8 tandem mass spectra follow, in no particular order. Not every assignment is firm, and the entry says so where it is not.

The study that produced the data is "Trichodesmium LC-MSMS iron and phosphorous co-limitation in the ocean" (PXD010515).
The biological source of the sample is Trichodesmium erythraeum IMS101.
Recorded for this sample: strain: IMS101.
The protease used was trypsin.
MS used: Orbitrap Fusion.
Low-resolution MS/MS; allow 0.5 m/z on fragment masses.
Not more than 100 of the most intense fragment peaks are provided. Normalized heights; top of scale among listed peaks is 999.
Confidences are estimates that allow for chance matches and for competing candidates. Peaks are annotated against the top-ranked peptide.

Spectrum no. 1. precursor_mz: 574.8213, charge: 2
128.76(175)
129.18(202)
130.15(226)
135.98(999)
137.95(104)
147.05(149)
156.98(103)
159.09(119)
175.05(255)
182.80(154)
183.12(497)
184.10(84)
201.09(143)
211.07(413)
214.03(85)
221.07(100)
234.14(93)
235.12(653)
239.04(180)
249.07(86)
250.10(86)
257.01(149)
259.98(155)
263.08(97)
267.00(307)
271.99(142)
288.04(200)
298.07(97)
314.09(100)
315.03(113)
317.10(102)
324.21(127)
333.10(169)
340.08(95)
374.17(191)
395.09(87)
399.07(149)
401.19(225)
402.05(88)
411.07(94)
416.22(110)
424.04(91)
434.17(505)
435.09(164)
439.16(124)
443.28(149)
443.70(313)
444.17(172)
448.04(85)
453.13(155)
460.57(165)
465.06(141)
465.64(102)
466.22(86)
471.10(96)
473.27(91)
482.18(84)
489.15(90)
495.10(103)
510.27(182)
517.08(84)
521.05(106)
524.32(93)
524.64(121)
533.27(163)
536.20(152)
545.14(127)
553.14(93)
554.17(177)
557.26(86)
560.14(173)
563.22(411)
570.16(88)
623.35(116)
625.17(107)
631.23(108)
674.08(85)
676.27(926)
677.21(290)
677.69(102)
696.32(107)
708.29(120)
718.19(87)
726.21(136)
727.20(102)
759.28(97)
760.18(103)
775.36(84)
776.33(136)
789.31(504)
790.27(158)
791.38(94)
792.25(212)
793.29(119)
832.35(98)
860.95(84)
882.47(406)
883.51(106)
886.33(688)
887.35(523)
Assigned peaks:
mz,ion
135.98,imm(Y)
147.05,y1
159.09,imm(W)
235.12,a2
263.08,b2
333.10,y2
434.17,y3
435.09,y3 13C
443.70,y7 2+
473.27,b4
563.22,y4
676.27,y5
677.21,y5 13C
789.31,y6
790.27,y6 13C
886.33,y7
Peptide call: VYPILETWK, near certain, 99%

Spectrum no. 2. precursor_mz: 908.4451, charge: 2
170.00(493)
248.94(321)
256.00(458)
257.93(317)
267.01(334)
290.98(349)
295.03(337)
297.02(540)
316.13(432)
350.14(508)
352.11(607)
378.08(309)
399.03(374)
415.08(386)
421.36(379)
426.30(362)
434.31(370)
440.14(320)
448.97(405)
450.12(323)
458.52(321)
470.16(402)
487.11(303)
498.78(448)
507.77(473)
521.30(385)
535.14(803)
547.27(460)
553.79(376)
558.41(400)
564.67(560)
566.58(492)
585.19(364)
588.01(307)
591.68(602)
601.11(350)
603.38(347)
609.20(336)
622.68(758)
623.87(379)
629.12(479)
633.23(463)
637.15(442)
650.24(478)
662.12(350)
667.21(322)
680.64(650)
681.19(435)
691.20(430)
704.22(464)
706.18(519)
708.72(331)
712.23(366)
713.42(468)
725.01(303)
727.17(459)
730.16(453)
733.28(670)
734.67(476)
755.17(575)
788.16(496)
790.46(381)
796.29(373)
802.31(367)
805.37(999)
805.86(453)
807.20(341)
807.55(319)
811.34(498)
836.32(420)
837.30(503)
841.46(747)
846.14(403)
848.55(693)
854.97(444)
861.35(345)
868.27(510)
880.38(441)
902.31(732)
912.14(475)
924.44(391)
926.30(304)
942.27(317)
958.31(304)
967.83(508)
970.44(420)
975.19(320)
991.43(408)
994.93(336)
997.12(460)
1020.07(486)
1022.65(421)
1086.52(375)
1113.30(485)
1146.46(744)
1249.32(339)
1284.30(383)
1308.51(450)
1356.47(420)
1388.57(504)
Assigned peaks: none made
Peptide call: unknown

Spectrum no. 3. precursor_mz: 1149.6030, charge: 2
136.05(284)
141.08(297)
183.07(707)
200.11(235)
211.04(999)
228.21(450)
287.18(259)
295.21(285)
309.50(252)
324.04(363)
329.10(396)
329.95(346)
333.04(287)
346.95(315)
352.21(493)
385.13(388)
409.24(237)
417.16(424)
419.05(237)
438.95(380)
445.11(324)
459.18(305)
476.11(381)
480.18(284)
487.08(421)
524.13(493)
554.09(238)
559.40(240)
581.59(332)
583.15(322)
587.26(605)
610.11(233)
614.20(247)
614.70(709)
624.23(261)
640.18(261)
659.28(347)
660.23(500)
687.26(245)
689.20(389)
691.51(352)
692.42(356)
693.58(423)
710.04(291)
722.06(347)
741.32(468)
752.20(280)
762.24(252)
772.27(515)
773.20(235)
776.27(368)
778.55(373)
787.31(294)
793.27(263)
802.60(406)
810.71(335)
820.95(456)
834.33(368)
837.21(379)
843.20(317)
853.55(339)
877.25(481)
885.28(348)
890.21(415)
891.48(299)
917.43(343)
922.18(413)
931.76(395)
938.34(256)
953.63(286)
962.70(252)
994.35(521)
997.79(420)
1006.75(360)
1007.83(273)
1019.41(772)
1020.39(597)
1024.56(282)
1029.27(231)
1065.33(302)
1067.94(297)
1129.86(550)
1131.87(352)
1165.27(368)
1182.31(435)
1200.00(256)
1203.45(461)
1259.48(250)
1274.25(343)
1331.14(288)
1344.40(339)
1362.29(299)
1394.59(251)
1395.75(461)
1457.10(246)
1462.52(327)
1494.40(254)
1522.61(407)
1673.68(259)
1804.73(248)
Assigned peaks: none made
Peptide call: no confident match

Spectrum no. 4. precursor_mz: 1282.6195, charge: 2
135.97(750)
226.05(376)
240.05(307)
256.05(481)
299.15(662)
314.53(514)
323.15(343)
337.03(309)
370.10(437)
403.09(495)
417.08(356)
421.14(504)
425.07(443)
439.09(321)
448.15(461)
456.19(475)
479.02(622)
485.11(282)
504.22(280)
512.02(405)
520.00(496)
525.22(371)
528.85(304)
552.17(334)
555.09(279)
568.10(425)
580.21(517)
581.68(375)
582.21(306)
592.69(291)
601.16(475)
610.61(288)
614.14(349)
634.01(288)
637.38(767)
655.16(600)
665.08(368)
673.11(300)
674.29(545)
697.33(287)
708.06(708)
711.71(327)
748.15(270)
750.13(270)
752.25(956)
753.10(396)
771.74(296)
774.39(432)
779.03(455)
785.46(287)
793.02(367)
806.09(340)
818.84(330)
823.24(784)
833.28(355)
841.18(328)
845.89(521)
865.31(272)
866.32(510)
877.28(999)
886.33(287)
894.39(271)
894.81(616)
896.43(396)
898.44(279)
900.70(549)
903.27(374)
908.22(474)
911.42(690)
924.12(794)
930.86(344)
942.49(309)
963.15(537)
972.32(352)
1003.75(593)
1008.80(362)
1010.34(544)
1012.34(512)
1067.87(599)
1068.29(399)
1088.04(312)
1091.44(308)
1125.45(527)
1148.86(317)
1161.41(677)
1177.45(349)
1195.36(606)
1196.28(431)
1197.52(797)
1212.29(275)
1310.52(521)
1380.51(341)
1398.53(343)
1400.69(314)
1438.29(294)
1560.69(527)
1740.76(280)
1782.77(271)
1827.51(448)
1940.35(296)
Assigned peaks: none made
Peptide call: no confident match

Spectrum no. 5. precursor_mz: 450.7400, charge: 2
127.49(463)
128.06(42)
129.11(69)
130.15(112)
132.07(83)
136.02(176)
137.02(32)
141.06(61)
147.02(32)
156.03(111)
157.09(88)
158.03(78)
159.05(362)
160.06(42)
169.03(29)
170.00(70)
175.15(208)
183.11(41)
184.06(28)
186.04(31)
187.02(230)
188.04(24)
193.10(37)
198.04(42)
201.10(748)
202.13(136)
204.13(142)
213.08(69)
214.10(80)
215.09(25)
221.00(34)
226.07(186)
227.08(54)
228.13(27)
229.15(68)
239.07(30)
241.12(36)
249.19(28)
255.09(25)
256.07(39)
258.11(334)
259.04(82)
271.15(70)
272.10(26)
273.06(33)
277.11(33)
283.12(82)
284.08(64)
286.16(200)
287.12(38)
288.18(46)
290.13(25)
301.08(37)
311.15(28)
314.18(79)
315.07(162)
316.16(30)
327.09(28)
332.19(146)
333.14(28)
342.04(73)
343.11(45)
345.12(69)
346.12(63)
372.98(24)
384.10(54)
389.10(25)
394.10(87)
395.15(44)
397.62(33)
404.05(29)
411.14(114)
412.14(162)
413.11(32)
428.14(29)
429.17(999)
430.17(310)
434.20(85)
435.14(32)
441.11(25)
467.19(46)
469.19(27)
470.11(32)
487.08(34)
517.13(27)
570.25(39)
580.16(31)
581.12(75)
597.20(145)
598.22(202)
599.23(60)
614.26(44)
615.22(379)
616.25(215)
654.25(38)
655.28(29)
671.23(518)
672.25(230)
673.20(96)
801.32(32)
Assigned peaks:
mz,ion
129.11,y1-H2O
130.15,y1-NH3
147.02,y1
159.05,imm(W)
187.02,y2-NH3
204.13,y2
258.11,a2
286.16,b2
314.18,y3-H2O
315.07,y3-NH3
332.19,y3
429.17,y4
430.17,y4 13C
615.22,y5
801.32,y6
Peptide call: VWWPQGK, very likely, 95%

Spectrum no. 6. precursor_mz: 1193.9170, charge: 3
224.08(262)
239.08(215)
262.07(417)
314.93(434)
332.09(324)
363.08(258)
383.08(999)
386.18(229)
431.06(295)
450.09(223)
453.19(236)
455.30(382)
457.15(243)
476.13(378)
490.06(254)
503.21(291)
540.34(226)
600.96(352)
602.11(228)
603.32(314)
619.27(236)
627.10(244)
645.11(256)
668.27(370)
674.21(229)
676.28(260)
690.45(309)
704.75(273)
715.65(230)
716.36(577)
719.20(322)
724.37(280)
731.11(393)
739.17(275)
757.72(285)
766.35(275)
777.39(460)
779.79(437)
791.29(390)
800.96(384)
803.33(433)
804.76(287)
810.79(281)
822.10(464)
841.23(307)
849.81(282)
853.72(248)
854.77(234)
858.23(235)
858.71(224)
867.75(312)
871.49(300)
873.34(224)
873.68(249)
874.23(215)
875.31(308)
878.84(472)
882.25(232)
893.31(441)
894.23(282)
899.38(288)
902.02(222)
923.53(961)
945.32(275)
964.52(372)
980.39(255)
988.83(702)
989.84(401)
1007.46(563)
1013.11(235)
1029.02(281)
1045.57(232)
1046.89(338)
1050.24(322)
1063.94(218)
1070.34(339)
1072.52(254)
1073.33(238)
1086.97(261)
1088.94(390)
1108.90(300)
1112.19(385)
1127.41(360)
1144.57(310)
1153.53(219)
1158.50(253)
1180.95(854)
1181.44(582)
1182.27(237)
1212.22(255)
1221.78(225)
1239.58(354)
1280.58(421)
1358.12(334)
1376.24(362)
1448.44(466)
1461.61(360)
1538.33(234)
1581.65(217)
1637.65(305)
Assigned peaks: none made
Peptide call: no peptide assigned

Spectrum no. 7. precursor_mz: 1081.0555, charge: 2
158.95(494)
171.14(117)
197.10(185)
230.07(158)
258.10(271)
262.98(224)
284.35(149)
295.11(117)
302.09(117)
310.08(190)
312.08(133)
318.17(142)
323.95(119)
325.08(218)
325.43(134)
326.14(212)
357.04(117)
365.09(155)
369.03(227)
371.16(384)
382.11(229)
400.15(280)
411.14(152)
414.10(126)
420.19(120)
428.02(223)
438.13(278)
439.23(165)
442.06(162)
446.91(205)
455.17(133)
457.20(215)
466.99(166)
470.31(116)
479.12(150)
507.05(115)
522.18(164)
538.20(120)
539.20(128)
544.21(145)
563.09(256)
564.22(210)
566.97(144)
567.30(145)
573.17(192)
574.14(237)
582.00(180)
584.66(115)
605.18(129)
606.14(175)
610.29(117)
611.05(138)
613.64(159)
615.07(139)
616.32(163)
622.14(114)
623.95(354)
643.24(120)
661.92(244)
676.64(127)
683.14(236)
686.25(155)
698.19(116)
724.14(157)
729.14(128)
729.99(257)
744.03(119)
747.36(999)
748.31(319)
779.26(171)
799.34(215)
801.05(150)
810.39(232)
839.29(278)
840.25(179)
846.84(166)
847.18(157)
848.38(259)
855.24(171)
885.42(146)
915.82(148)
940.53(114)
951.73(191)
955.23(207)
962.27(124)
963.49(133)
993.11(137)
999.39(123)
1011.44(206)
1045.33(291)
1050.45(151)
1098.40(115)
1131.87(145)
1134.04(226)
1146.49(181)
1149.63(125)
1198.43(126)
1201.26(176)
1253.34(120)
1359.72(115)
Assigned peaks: none made
Peptide call: no reliable match

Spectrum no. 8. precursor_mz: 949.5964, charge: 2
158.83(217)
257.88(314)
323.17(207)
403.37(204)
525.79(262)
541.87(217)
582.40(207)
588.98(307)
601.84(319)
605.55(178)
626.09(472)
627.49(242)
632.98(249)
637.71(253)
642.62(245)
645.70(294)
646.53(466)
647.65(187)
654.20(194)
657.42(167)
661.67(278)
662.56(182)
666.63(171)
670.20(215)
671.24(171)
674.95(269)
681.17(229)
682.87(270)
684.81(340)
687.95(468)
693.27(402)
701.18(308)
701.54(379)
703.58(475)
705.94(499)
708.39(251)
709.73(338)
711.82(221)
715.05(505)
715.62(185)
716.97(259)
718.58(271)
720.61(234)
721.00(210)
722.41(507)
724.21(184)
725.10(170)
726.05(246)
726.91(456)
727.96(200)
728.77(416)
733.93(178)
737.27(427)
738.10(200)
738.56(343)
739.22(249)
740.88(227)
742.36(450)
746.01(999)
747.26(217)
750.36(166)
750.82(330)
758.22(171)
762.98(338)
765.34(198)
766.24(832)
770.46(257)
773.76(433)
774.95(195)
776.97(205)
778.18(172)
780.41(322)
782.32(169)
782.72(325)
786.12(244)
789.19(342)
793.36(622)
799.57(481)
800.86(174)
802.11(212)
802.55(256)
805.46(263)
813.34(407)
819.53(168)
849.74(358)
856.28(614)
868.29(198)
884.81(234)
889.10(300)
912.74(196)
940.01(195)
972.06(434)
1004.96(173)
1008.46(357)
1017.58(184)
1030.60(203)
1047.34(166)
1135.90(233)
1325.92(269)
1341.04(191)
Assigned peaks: none made
Peptide call: unassigned